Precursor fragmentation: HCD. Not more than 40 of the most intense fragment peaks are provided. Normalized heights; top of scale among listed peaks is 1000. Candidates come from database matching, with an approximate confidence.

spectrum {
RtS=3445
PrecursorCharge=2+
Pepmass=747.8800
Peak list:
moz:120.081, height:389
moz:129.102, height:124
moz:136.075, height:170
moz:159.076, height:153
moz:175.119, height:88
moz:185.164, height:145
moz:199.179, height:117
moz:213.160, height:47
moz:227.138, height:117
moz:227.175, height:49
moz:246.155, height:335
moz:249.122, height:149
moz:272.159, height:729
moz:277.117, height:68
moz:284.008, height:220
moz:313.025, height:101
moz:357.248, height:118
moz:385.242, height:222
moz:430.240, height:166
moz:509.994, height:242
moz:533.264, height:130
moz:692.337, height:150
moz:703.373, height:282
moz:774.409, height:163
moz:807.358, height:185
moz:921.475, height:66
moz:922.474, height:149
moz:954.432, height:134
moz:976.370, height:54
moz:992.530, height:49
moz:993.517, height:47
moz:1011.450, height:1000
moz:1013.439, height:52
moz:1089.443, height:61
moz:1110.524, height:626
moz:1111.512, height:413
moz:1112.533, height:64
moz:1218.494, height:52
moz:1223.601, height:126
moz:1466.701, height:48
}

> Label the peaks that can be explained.
m/z 120.081: immonium F
m/z 159.076: b2
m/z 175.119: y1
m/z 185.164: int. IV-28
m/z 199.179: int. LI-28
m/z 213.160: int. IV
m/z 227.175: int. LI
m/z 272.159: b3
m/z 357.248: a4
m/z 385.242: b4
m/z 430.240: y4
m/z 692.337: y6
m/z 807.358: y7
m/z 954.432: y8
m/z 1011.450: y9
m/z 1110.524: y10
m/z 1223.601: b12

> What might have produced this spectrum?
SALIVGFDFDGTPR (99%)

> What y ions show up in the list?
y1, y4, y6, y7, y8, y9 and y10.

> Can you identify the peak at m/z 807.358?
Identity of m/z 807.358: y7 - the last 7 residues (DFDGTPR), charge 1+.

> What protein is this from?
Proteasome subunit alpha type-7 (PSMA7, O14818), residues 130 to 143.